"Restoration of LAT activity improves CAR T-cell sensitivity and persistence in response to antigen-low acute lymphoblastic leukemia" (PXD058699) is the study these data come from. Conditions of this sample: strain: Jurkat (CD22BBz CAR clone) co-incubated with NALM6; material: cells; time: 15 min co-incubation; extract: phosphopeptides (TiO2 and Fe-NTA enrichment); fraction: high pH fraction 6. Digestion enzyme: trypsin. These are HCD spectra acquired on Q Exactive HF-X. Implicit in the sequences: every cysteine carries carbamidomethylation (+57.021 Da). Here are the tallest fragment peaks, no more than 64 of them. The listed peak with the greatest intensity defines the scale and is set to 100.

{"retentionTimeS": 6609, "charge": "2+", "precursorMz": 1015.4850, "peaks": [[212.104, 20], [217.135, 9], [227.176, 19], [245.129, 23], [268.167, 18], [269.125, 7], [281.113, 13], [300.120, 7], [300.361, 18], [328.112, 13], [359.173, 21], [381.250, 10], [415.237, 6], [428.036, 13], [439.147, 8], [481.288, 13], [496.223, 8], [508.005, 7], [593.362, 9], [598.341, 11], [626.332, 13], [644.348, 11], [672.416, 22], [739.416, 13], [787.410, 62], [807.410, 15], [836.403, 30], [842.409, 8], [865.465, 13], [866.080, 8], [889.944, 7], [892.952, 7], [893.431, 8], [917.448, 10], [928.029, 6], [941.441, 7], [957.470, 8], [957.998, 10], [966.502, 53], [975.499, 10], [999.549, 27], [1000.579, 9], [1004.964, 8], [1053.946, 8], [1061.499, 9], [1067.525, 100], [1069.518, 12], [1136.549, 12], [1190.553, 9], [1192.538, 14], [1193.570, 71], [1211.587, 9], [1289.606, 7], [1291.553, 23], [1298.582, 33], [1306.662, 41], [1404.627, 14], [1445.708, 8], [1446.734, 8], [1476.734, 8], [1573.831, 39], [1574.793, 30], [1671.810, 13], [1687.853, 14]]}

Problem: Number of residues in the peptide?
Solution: Residues: 18.

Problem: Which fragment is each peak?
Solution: 481.29 [y_5+], 644.35 [y_6+], 807.41 [y_7+], 1067.53 [y_9+], 1291.55 [y_11+], 1404.63 [y_12+], 1671.81 [y_15+], 836.40 [y_15++], 893.43 [y_16++], 245.13 [b_2+], 359.17 [b_3+], 626.33 [b_6+], 739.42 [b_7+], 1136.55 [y_10-H3PO4+], 1193.57 [y_11-H3PO4+], 1306.66 [y_12-H3PO4+], 1573.83 [y_15-H3PO4+], 787.41 [y_15-H3PO4++], 1687.85 [y_16-H3PO4+], 892.95 [y_17-H3PO4++], 496.22 [b_5-NH3+], 865.47 [b_9-H3PO4+], 217.14 [a_2+], 598.34 [a_6+], 966.50 [prec-H3PO4++], 212.10 [int. PN], 227.18 [int. LL], 268.17 [int. PGL], 269.13 [int. NPG], 381.25 [int. PGLL]

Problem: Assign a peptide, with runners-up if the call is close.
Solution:
1. FPNPGLLGS(+79.97)PYYYSAAAR(+6.02) (very strong)

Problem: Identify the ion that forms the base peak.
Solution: Ion y_9+ is the peak at m/z 1067.525: the last 9 residues (PYYYSAAAR), charge 1+.